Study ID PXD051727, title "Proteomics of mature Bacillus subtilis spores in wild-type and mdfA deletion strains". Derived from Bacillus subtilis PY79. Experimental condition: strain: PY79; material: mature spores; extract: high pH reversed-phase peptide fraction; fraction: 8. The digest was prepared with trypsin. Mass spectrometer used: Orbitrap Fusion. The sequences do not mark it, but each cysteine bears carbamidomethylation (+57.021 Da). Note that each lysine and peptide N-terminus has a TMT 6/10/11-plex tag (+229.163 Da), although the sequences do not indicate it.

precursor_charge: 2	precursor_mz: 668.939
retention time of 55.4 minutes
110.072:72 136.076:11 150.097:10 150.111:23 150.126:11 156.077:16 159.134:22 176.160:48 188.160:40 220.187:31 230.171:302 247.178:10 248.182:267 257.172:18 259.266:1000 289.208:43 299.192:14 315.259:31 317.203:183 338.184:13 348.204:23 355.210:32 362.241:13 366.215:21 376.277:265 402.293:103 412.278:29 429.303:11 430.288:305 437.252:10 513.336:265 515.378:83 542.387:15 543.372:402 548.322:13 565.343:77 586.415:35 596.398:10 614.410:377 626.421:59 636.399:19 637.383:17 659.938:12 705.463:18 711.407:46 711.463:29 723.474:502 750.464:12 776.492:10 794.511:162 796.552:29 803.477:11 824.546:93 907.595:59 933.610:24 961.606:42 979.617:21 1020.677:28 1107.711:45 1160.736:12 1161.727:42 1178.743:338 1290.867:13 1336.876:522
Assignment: SLLAPLHK, 0.99
Formula: C57[13C]8H111N13[15N]2O14 | Monoisotopic mass: 1335.8644 Da | Share of listed intensity explained: 64% | Cleavages seen: 7 of 7 | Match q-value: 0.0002 | Source protein: Large ribosomal subunit protein uL2 (rplB, P42919) | Protein positions: 32-39 | Order not shown by the fragments: none
Explained peaks: 376.277 -> y1+, 513.336 -> y2+, 626.421 -> y3+, 723.474 -> y4+, 362.241 -> y4++, 794.511 -> y5+, 907.595 -> y6+, 1020.677 -> y7+, 317.203 -> b1+, 430.288 -> b2+, 543.372 -> b3+, 614.410 -> b4+, 711.463 -> b5+, 824.546 -> b6+, 961.606 -> b7+, 705.463 -> y4-H2O+, 412.278 -> b2-H2O+, 596.398 -> b4-H2O+, 289.208 -> a1+, 402.293 -> a2+, 515.378 -> a3+, 586.415 -> a4+, 796.552 -> a6+, 933.610 -> a7+, 659.938 -> precursor-H2O++, 1336.876 -> precursor+, 348.204 -> PLH internal, 110.072 -> immonium H, 230.171 -> cleaved tag